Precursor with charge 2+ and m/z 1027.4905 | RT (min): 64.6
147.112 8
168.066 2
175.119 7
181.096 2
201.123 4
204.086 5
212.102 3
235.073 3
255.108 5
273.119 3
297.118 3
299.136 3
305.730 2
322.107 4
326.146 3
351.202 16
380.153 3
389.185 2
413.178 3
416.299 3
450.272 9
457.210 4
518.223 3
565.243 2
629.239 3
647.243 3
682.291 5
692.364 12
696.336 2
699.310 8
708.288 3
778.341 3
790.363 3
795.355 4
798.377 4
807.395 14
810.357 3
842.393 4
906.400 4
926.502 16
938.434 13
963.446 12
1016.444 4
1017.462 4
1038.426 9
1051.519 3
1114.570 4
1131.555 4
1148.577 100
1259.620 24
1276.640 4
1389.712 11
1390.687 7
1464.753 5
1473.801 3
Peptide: AGGSASSM[+15.9949]LQPLMDNQVGFK (prob. 0.99)
Mods: oxidation on M8 | Molecular formula: C86H140N24O30S2 | Calculated monoisotopic mass: 2052.9609 Da | Precursor error: +2.7 ppm | Share of listed intensity explained: 71% | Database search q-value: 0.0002 | From protein: Proteasome subunit beta (DPMN_080736, A0A9D3YVR2) | Protein positions: 157-176 | Measured neutral mass: 2052.966 Da | Order taken from the database: A1-G2, G3-S4, A5-S7, N15-Q16, G18-F19
Fragment assignments: y1 at 147.112; y3 at 351.202; y4 at 450.272; y6 at 692.364; y7 at 807.395; y8 at 938.434; y9 at 1051.519; y10 at 1148.577; y11 at 1276.640; y12 at 1389.712; y18²⁺ at 963.446; b4 at 273.119; b7 at 518.223; b9 at 778.341; b10 at 906.400; y7-NH3 at 790.363; y10-NH3 at 1131.555; y11-NH3 at 1259.620; b4-H2O at 255.108; b5-H2O at 326.146; b6-H2O at 413.178; b8-H2O at 647.243; b10-CH4SO at 842.393; int SM[+15.9949] at 235.073; int SSM[+15.9949] at 322.107; int M[+15.9949]LQ at 389.185; int PLMD at 457.210; int PLMDNQ at 699.310

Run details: Sample origin: Dreissena polymorpha. Proteogenomic study of zebra mussel hemolymph combining RNA-seq-derived protein databases with shotgun proteomics to discover immune proteins in hemocytes and plasma. Four hemolymph-derived protein samples were analysed. The peptides come from proteins digested with trypsin. Acquisition was done on Q Exactive.